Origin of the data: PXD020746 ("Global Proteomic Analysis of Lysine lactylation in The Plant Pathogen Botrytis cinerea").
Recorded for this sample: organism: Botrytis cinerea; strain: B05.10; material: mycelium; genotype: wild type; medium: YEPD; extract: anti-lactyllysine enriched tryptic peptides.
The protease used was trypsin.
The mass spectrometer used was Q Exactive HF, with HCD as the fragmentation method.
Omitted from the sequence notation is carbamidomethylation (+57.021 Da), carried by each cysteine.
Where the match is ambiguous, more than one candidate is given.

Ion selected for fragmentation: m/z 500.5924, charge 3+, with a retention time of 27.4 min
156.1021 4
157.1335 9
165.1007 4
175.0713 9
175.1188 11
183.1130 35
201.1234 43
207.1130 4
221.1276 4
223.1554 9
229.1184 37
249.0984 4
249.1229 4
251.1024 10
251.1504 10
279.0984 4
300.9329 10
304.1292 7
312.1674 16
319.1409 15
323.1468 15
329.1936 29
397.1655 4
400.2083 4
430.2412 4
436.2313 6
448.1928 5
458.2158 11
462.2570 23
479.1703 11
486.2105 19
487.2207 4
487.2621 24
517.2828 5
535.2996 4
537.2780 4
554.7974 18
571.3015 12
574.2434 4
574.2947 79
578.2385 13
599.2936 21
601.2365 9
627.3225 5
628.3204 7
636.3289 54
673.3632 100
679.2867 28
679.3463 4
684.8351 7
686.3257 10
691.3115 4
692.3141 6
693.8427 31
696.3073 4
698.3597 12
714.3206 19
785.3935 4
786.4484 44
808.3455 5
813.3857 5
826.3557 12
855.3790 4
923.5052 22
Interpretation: LDYGQHIVSGTPGR [99%]
Modified residues: none
Elemental formula: C65H102N20O21
Calculated monoisotopic mass: 1498.7528 Da
Bonds covered: 11 of 13
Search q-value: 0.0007
Measured neutral mass: 1498.755 Da
Labelled peaks:
- y3++, 165.1007
- y1, 175.1188
- a2, 201.1234
- y4-NH3++, 207.1130
- internal-HI-CO, 223.1554
- b2, 229.1184
- internal-DY-CO, 251.1024
- internal-HI, 251.1504
- internal-DY, 279.0984
- y3-NH3, 312.1674
- internal-GQH, 323.1468
- y3, 329.1936
- y4, 430.2412
- internal-GQHI, 436.2313
- y9++, 462.2570
- internal-YGQH, 486.2105
- y5, 487.2621
- y10-H2O++, 517.2828
- y11++, 554.7974
- y6, 574.2947
- y12-H2O++, 627.3225
- y12++, 636.3289
- y7, 673.3632
- y13-H2O++, 684.8351
- a6, 686.3257
- y13++, 693.8427
- b6-H2O, 696.3073
- b6, 714.3206
- y8, 786.4484
- y9, 923.5052